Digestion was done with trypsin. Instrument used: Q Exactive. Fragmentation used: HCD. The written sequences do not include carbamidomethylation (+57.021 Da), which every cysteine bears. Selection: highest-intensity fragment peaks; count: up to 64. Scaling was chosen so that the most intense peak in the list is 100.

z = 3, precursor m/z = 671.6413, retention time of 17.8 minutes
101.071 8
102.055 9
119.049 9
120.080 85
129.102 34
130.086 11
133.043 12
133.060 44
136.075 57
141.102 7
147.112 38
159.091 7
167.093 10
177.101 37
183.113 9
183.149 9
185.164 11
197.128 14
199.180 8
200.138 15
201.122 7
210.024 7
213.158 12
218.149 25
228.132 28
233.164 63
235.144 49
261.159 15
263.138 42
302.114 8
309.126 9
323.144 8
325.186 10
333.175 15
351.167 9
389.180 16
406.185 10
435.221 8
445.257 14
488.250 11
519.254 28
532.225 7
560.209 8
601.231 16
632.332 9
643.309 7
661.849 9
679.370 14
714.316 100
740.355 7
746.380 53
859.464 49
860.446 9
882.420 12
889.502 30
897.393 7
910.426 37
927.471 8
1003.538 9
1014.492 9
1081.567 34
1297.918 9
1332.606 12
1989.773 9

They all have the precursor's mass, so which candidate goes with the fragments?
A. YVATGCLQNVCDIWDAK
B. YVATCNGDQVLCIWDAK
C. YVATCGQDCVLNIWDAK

Answer: C
For the b and y ions, the match counts are 8 for A, 8 for B and 10 for C.

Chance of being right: 90%
Peaks accounted for:
imm Q 101.07
y1-18 129.10
y1-17 130.09
imm C(cam) 133.04
imm Y 136.08
y1 147.11
imm W 159.09
y3^2+ 167.09
y2-18 200.14
y2-17 201.12
y2 218.15
a2 235.14
b2 263.14
y3 333.18
b4 435.22
y4 519.25
y5 632.33
y6 746.38
y7 859.46